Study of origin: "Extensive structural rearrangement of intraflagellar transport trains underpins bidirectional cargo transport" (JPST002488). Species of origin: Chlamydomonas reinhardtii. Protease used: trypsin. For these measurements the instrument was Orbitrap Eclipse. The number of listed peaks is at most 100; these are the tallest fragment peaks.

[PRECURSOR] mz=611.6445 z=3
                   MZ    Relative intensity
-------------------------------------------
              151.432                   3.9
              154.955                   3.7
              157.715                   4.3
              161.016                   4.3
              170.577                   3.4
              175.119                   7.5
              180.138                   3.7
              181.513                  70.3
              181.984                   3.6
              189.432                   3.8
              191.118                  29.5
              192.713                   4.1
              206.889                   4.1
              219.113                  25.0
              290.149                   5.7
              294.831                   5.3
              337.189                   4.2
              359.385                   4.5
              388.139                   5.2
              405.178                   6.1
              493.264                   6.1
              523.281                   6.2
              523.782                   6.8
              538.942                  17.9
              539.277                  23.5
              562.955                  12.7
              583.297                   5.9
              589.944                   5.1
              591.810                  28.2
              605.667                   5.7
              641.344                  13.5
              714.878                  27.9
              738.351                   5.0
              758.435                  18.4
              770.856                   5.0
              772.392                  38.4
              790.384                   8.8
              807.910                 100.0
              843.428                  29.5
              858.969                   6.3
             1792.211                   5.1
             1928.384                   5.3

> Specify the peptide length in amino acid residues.
Length: 16 residues.

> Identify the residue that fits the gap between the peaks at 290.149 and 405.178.
The separation is 115.029, consistent with aspartate (D) at residue mass 115.027.

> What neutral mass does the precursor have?
First m/z − 1.00728, then × 3: 1831.912 Da.

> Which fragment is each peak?
  175.119 y1 +R
  790.384 y7
  523.281 y9 2+ +VR
  591.810 y10 2+ +H
  641.344 y11 2+ +V
  714.878 y12 2+ +F
  772.392 y13 2+ +D
  807.910 y14 2+ +A
  538.942 y14 3+
  843.428 y15 2+ +A
  219.113 b2 +FA
  290.149 b3 +A
  405.178 b4 +D
  583.297 y10-NH3 2+
  191.118 a2
  523.782 y9 2+ isotope
  539.277 y14 3+ isotope

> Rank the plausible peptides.
FAADFVHVRPGEGFQR, probability 0.99